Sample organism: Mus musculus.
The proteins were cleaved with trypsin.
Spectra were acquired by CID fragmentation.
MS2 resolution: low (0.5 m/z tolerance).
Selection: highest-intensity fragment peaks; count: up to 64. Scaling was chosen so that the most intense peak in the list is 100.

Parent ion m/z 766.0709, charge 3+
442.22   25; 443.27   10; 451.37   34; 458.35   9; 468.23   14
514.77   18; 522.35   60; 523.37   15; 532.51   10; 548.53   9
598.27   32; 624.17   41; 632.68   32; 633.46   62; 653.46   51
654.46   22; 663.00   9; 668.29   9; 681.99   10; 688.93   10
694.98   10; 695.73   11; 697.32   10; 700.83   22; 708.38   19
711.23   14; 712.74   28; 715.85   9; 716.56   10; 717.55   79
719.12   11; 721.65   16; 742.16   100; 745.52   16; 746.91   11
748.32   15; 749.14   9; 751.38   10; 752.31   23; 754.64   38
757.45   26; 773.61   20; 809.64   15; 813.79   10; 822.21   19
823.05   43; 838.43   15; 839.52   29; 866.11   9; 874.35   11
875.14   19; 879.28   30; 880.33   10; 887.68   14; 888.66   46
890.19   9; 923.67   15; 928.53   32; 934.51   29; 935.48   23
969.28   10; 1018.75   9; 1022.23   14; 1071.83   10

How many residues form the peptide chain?
A total of 16 residues.

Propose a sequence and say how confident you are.
(tmtpro)-HPPGSSITNS(ph)PALMAK(tmtpro), 0.85

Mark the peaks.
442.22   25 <b1>; 443.27   10 <b1 13C>; 451.37   34 <y1>; 458.35   9 <unassigned>; 468.23   14 <unassigned>
514.77   18 <unassigned>; 522.35   60 <y2>; 523.37   15 <y2 13C>; 532.51   10 <unassigned>; 548.53   9 <unassigned>
598.27   32 <b9++>; 624.17   41 <unassigned>; 632.68   32 <unassigned>; 633.46   62 <unassigned>; 653.46   51 <y3>
654.46   22 <y3 13C>; 663.00   9 <unassigned>; 668.29   9 <unassigned>; 681.99   10 <b10++>; 688.93   10 <unassigned>
694.98   10 <unassigned>; 695.73   11 <unassigned>; 697.32   10 <unassigned>; 700.83   22 <unassigned>; 708.38   19 <unassigned>
711.23   14 <unassigned>; 712.74   28 <unassigned>; 715.85   9 <unassigned>; 716.56   10 <unassigned>; 717.55   79 <unassigned>
719.12   11 <unassigned>; 721.65   16 <unassigned>; 742.16   100 <unassigned>; 745.52   16 <unassigned>; 746.91   11 <unassigned>
748.32   15 <unassigned>; 749.14   9 <unassigned>; 751.38   10 <unassigned>; 752.31   23 <unassigned>; 754.64   38 <unassigned>
757.45   26 <unassigned>; 773.61   20 <b13-H3PO4++>; 809.64   15 <unassigned>; 813.79   10 <unassigned>; 822.21   19 <unassigned>
823.05   43 <unassigned>; 838.43   15 <unassigned>; 839.52   29 <unassigned>; 866.11   9 <unassigned>; 874.35   11 <unassigned>
875.14   19 <unassigned>; 879.28   30 <unassigned>; 880.33   10 <unassigned>; 887.68   14 <unassigned>; 888.66   46 <unassigned>
890.19   9 <unassigned>; 923.67   15 <b15++>; 928.53   32 <unassigned>; 934.51   29 <y6>; 935.48   23 <unassigned>
969.28   10 <unassigned>; 1018.75   9 <unassigned>; 1022.23   14 <unassigned>; 1071.83   10 <unassigned>

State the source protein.
DENN domain-containing protein 4C (Dennd4c, A6H8H2), residues 731 to 746.